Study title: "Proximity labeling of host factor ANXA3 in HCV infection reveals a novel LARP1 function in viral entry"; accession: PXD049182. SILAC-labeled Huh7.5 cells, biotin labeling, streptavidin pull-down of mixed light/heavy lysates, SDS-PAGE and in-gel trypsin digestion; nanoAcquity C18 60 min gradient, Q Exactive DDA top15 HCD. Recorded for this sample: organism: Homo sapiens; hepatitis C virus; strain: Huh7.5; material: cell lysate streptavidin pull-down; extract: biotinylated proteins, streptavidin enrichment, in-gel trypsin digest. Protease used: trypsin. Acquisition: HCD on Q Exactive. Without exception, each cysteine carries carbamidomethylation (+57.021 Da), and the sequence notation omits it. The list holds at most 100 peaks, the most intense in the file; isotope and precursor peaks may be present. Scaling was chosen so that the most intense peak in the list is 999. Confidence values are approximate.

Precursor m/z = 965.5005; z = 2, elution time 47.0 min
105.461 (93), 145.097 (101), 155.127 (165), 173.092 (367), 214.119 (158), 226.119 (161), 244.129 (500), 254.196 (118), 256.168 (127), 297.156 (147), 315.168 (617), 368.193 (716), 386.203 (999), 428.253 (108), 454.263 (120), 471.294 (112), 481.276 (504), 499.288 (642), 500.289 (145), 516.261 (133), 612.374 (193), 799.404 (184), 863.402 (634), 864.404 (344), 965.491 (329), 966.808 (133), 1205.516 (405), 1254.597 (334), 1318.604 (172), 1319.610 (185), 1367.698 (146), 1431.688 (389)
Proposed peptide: TAAAAIILNNNPSYM[+15.9949]DVK[+8.0142] 0.99
Modified residues: oxidation on M15 and a heavy SILAC label on K18
Molecular formula: C77[13C]6H136N20[15N]2O28S
Source protein: Microsomal triglyceride transfer protein large subunit (MTTP, P55157)
Residues the ladder does not order: T1-A2, P12-Y14, M15-D16
Peak annotations: 155.127 y1 +K[+8.0142], 254.196 y2 +V, 516.261 y4 +M[+15.9949]D, 863.402 y7 +PSY, 1205.516 y10 +NNN, 1318.604 y11 +L, 1431.688 y12 +I, 173.092 b2 +TA, 244.129 b3 +A, 315.168 b4 +A, 386.203 b5 +A, 499.288 b6 +I, 612.374 b7 +I, 1367.698 y12-CH4SO, 799.404 y14-H2O++, 226.119 b3-H2O, 297.156 b4-H2O, 368.193 b5-H2O, 481.276 b6-H2O, 145.097 a2, 471.294 a6, 965.491 p++, 214.119 int AAA, 256.168 int AAI, 500.289 b6 13C, 864.404 y7 13C, 1319.610 y11 13C